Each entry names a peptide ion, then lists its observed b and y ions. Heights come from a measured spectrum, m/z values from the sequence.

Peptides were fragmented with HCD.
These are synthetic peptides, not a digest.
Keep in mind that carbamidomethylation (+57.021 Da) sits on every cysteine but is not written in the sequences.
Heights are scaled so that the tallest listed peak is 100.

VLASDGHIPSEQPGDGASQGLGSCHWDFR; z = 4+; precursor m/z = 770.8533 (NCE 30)
1449.633 = 6 = y12, 1362.601 = 2 = y11,
1234.542 = 31 = y10, 1201.035 = 2 = y22^2,
1177.521 = 6 = y9, 1144.493 = 30 = y21^2,
1106.548 = 12 = b11, 1064.437 = 29 = y8,
994.446 = 6 = y28^3, 956.751 = 9 = y27^3,
923.900 = 100 = y17^2, 920.383 = 9 = y6,
875.374 = 23 = y16^2, 846.863 = 10 = y15^2,
793.420 = 40 = b8, 789.349 = 25 = y14^2,
760.839 = 6 = y13^2, 760.353 = 11 = y5,
725.320 = 15 = y12^2, 680.336 = 20 = b7,
623.294 = 15 = y4, 617.775 = 10 = y10^2,
616.269 = 45 = y17^3, 553.777 = 2 = b11^2,
532.722 = 3 = y8^2, 437.214 = 10 = y3,
380.680 = 3 = y5^2, 322.187 = 73 = y2,
284.197 = 6 = b3, 213.160 = 43 = b2,
175.119 = 7 = y1

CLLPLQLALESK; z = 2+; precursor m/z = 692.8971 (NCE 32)
1111.672 = 20 = y10, 998.588 = 91 = y9,
901.535 = 6 = y8, 788.451 = 9 = y7,
660.393 = 9 = y6, 556.340 = 8 = y10^2,
547.309 = 8 = y5, 499.798 = 13 = y9^2,
476.271 = 7 = y4, 451.271 = 4 = y8^2,
387.206 = 42 = b3, 363.187 = 3 = y3,
274.122 = 100 = b2, 234.145 = 8 = y2,
147.113 = 5 = y1

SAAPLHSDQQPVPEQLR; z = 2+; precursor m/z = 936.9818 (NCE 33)
1698.845 = 2 = b16, 1643.850 = 9 = y14,
1546.797 = 10 = y13, 1457.702 = 3 = b14,
1433.713 = 26 = y12, 1296.654 = 76 = y11,
1231.607 = 20 = b12, 1209.622 = 27 = y10,
1132.538 = 3 = b11, 1094.595 = 31 = y9,
1035.485 = 25 = b10, 966.537 = 16 = y8,
907.427 = 11 = b9, 893.466 = 3 = y16^2,
857.947 = 32 = y15^2, 849.926 = 2 = b16^2,
838.478 = 99 = y7, 822.429 = 100 = y14^2,
779.368 = 16 = b8, 773.902 = 5 = y13^2,
741.425 = 6 = y6, 717.360 = 65 = y12^2,
664.341 = 10 = b7, 642.357 = 98 = y5,
577.309 = 24 = b6, 545.304 = 3 = y4,
440.250 = 8 = b5, 416.262 = 15 = y3,
327.166 = 16 = b4, 288.203 = 6 = y2,
230.114 = 10 = b3, 175.119 = 19 = y1,
159.076 = 11 = b2

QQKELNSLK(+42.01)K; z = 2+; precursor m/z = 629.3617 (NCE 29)
1111.611 = 57 = b9, 941.505 = 67 = b8,
873.504 = 62 = y7, 828.421 = 17 = b7,
744.461 = 46 = y6, 741.389 = 16 = b6,
631.377 = 53 = y5, 627.346 = 17 = b5,
556.309 = 76 = b9^2, 517.334 = 41 = y4,
514.262 = 10 = b4, 430.302 = 18 = y3,
414.714 = 3 = b7^2, 385.219 = 12 = b3,
317.218 = 100 = y2, 257.124 = 6 = b2,
147.113 = 65 = y1

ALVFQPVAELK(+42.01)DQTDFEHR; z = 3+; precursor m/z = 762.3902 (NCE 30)
1726.839 = 4 = y14, 1530.718 = 5 = y12,
1459.681 = 6 = y11, 1330.639 = 9 = y10,
1217.555 = 13 = y9, 1051.021 = 5 = y17^2,
1047.449 = 19 = y8, 1001.487 = 12 = y16^2,
932.422 = 10 = y7, 927.953 = 4 = y15^2,
863.923 = 100 = y14^2, 815.397 = 2 = y13^2,
804.363 = 10 = y6, 765.863 = 13 = y12^2,
730.344 = 2 = y11^2, 703.316 = 7 = y5,
665.823 = 5 = y10^2, 609.281 = 1 = y9^2,
588.289 = 11 = y4, 559.324 = 2 = b5,
441.220 = 5 = y3, 431.265 = 5 = b4,
312.178 = 12 = y2, 284.197 = 30 = b3,
185.128 = 51 = b2, 175.119 = 8 = y1

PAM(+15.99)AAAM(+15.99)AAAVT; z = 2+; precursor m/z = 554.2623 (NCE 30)
889.391 = 100 = b10, 818.354 = 67 = b9,
747.316 = 88 = b8, 676.279 = 45 = b7,
529.244 = 29 = b6, 458.207 = 33 = b5,
387.170 = 19 = b4, 316.133 = 10 = b3,
219.134 = 48 = y2, 169.097 = 12 = b2,
120.066 = 45 = y1

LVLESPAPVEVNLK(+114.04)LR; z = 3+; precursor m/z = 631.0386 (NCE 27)
1349.790 = 6 = y11, 1252.737 = 5 = y10,
1181.700 = 54 = y9, 1084.647 = 7 = y8,
1035.572 = 8 = b10, 985.579 = 28 = y7,
906.529 = 4 = b9, 889.512 = 6 = y15^2,
856.536 = 22 = y6, 839.978 = 58 = y14^2,
783.436 = 16 = y13^2, 757.468 = 40 = y5,
718.915 = 97 = y12^2, 710.408 = 25 = b7,
675.399 = 100 = y11^2, 643.425 = 11 = y4,
626.872 = 13 = y10^2, 591.354 = 97 = y9^2,
542.318 = 6 = b5, 530.341 = 20 = y3,
493.293 = 2 = y7^2, 455.286 = 10 = b4,
428.772 = 5 = y6^2, 379.238 = 3 = y5^2,
326.244 = 13 = b3, 322.216 = 3 = y4^2,
288.203 = 9 = y2, 213.160 = 70 = b2,
175.119 = 8 = y1

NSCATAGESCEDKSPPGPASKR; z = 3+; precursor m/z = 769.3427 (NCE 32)
1268.659 = 2 = y12, 1139.617 = 6 = y11,
1096.489 = 3 = y21^2, 1052.973 = 41 = y20^2,
1024.590 = 12 = y10, 972.958 = 73 = y19^2,
937.439 = 100 = y18^2, 896.495 = 27 = y9,
886.915 = 64 = y17^2, 851.397 = 76 = y16^2,
822.886 = 10 = y15^2, 809.463 = 67 = y8,
758.365 = 21 = y14^2, 714.849 = 3 = y13^2,
712.410 = 22 = y7, 662.256 = 2 = b7,
634.833 = 2 = y12^2, 615.357 = 4 = y6,
605.235 = 2 = b6, 570.312 = 3 = y11^2,
558.336 = 4 = y5, 534.198 = 3 = b5,
512.799 = 3 = y10^2, 448.751 = 3 = y9^2,
433.150 = 6 = b4, 405.235 = 37 = y8^2,
362.113 = 26 = b3, 356.709 = 5 = y7^2,
303.214 = 2 = y2, 202.082 = 19 = b2,
175.119 = 10 = y1

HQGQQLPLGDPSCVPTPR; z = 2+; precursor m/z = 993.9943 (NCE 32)
1721.864 = 16 = y16, 1664.842 = 3 = y15,
1536.784 = 4 = y14, 1517.717 = 2 = b14,
1408.725 = 12 = y13, 1295.641 = 62 = y12,
1198.589 = 1 = y11, 1085.504 = 7 = y10,
1074.533 = 18 = b10, 1028.483 = 3 = y9,
913.456 = 100 = y8, 902.484 = 3 = b8,
789.400 = 1 = b7, 692.347 = 28 = b6,
579.263 = 15 = b5, 569.341 = 3 = y5,
470.272 = 10 = y4, 451.205 = 8 = b4,
323.146 = 2 = b3, 272.172 = 4 = y2,
266.125 = 25 = b2

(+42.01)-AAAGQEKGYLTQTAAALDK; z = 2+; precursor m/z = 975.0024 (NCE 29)
1802.892 = 9 = b18, 1508.796 = 10 = y14,
1379.753 = 28 = y13, 1251.658 = 71 = y12,
1194.636 = 19 = y11, 1132.563 = 7 = b11,
918.489 = 100 = y9, 882.960 = 31 = y17^2,
847.441 = 52 = y16^2, 817.441 = 18 = y8,
755.368 = 24 = b8, 754.901 = 8 = y14^2,
752.376 = 15 = b15^2, 690.380 = 33 = y13^2,
689.383 = 21 = y7, 681.338 = 36 = b13^2,
588.335 = 28 = y6, 570.252 = 22 = b6,
517.298 = 39 = y5, 446.261 = 47 = y4,
441.209 = 12 = b5, 375.224 = 48 = y3,
313.151 = 46 = b4, 262.140 = 59 = y2,
256.129 = 81 = b3, 185.092 = 39 = b2,
147.113 = 36 = y1

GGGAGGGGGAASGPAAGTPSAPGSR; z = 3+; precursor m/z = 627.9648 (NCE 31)
1211.540 = 4 = b18, 1110.492 = 4 = b17,
1068.543 = 2 = y12, 982.434 = 8 = b15,
971.490 = 3 = y11, 900.453 = 8 = y10,
829.416 = 32 = y9, 814.344 = 23 = b13,
772.395 = 5 = y8, 671.347 = 100 = y7,
670.290 = 6 = b11, 574.294 = 12 = y6,
534.775 = 2 = y12^2, 487.262 = 7 = y5,
471.195 = 2 = b8, 416.225 = 20 = y4,
386.701 = 2 = y8^2, 357.152 = 5 = b6,
336.177 = 30 = y7^2, 300.130 = 4 = b5,
243.109 = 6 = b4, 208.616 = 2 = y4^2,
175.119 = 6 = y1, 172.072 = 9 = b3

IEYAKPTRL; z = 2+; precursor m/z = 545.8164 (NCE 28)
977.541 = 11 = y8, 848.499 = 65 = y7,
685.436 = 47 = y6, 614.398 = 38 = y5,
605.329 = 3 = b5, 489.274 = 99 = y8^2,
486.303 = 100 = y4, 480.269 = 22 = b8^2,
477.234 = 13 = b4, 424.753 = 98 = y7^2,
406.197 = 29 = b3, 389.251 = 2 = y3,
343.221 = 4 = y6^2, 307.703 = 6 = y5^2,
288.203 = 1 = y2, 243.134 = 61 = b2

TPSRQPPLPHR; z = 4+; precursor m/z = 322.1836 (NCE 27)
716.420 = 2 = y6, 619.367 = 12 = y5,
570.299 = 7 = b5, 544.310 = 7 = y9^2,
522.315 = 8 = y4, 409.231 = 100 = y3,
395.560 = 6 = y10^3, 382.706 = 1 = b7^2,
363.209 = 3 = y9^3, 358.714 = 5 = y6^2,
334.180 = 4 = b6^2, 312.178 = 15 = y2,
285.653 = 6 = b5^2, 205.119 = 16 = y3^2,
175.119 = 22 = y1

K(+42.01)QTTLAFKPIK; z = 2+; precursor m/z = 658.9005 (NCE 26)
1170.688 = 9 = b10, 1146.688 = 11 = y10,
1057.604 = 1 = b9, 1018.630 = 100 = y9,
960.551 = 6 = b8, 917.582 = 31 = y8,
832.456 = 8 = b7, 816.534 = 19 = y7,
703.450 = 27 = y6, 685.388 = 6 = b6,
632.413 = 17 = y5, 614.351 = 4 = b5,
585.848 = 2 = b10^2, 573.848 = 4 = y10^2,
529.306 = 4 = b9^2, 509.818 = 1 = y9^2,
501.267 = 4 = b4, 485.345 = 15 = y4,
400.219 = 21 = b3, 357.250 = 51 = y3,
299.171 = 66 = b2, 260.197 = 2 = y2,
147.113 = 16 = y1